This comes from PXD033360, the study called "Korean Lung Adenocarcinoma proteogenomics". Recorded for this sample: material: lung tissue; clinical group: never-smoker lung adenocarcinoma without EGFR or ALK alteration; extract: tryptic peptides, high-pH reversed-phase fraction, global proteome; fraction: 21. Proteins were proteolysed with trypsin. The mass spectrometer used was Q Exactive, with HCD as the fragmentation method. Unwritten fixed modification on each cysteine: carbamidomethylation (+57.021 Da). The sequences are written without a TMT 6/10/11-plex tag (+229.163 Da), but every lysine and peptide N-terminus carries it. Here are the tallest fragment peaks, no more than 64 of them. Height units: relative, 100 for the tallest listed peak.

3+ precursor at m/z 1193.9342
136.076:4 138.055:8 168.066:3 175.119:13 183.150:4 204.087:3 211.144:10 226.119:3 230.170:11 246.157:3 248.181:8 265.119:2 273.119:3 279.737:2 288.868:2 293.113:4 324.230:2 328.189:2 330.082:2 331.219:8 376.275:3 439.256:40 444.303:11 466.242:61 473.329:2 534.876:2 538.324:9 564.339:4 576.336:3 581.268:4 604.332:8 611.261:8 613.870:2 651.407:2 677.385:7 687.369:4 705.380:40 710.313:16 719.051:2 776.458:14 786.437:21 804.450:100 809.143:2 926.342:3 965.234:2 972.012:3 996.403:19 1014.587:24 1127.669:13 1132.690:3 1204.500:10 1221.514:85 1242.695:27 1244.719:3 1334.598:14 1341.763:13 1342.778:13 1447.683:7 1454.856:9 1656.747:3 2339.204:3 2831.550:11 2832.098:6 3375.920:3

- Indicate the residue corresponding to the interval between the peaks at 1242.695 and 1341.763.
  The step is 99.068; valine (V) has residue mass 99.068 and matches it.

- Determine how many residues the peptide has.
  The peptide has 31 residues.

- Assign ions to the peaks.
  {"175.119": "y1 +R", "246.157": "y2 +A", "466.242": "y4 +GY", "581.268": "y5 +D", "710.313": "y6 +E", "996.403": "y10", "1221.514": "y12 +PQ", "611.261": "y12++", "1334.598": "y13 +I", "1447.683": "y14 +I", "331.219": "b1 +T", "444.303": "b2 +I", "604.332": "b3 +C", "705.380": "b4 +T", "804.450": "b5 +V", "1014.587": "b7 +PL", "1127.669": "b8 +I", "1242.695": "b9 +D", "1341.763": "b10 +V", "1454.856": "b11 +I", "687.369": "b4-H2O", "786.437": "b5-H2O", "576.336": "a3", "677.385": "a4", "776.458": "a5", "183.150": "int. PL-CO", "211.144": "int. PL", "226.119": "int. PQ", "265.119": "int. TY", "273.119": "int. GNT", "293.113": "int. YE", "324.230": "int. PLI", "328.189": "int. IDV", "439.256": "int. PLID", "538.324": "int. PLIDV", "651.407": "int. PLIDVI", "136.076": "imm Y", "230.170": "tag ion", "1342.778": "b10 isotope"}

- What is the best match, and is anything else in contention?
  TICTVPLIDVINGNTYEIIPQGGGDEDGYAR - 99%

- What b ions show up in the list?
  b1, b2, b3, b4, b5, b7, b8, b9, b10 and b11.

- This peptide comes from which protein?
  N-acetylgalactosaminyltransferase 7 (GALNT7, Q86SF2), residues 323 to 353.